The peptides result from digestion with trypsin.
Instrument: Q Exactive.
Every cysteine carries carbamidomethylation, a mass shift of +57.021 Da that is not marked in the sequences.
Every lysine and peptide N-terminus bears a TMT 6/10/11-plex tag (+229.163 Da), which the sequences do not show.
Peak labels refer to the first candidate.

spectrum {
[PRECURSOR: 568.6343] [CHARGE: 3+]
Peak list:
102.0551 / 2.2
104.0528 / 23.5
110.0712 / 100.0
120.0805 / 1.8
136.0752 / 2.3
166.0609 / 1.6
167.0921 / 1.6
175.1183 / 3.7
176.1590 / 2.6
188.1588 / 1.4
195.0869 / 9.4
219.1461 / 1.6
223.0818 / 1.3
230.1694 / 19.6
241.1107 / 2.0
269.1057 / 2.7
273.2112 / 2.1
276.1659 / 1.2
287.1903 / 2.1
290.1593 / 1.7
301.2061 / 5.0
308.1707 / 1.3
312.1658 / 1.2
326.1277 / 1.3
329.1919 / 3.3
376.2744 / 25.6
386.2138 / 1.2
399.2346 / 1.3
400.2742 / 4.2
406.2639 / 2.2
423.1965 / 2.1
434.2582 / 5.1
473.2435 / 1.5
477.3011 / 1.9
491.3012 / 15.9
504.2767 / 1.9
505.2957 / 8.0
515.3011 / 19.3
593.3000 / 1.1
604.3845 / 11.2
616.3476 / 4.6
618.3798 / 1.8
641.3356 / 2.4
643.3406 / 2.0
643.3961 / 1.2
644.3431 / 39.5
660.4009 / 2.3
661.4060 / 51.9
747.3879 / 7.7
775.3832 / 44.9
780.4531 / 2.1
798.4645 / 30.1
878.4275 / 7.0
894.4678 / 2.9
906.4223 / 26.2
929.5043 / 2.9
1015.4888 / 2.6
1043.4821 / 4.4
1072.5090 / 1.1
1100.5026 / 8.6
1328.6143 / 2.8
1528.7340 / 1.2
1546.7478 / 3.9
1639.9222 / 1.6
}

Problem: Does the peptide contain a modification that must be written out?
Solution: Negative.

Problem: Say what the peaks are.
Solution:
102.0551 imm E
104.0528 imm M
110.0712 imm H
167.0921 int HG-28
195.0869 int HG
230.1694 tag ion
241.1107 int MH-28
269.1057 int MH
273.2112 a1
301.2061 b1
308.1707 int HGL
326.1277 int MHG
376.2744 y1
400.2742 b2
423.1965 int HGLD
491.3012 y2
515.3011 b3
604.3845 y3
616.3476 a4
643.3961 y4-18
644.3431 b4
661.4060 y4
747.3879 a5
775.3832 b5
780.4531 y5-18
798.4645 y5
878.4275 a6
906.4223 b6
929.5043 y6
1015.4888 a7
1043.4821 b7
1072.5090 a8
1100.5026 b8
1328.6143 b10

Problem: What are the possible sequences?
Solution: AVDEMMHGLDK (prob. 0.99)

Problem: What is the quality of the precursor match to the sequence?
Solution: Computed m/z 568.6335, giving +1.3 ppm error.

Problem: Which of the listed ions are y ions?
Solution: y1, y2, y3, y4, y5 and y6.

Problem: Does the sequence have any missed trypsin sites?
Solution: No.

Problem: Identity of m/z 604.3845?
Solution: m/z 604.3845 is due to y3, that is, the last 3 residues (LDK), charge 1+.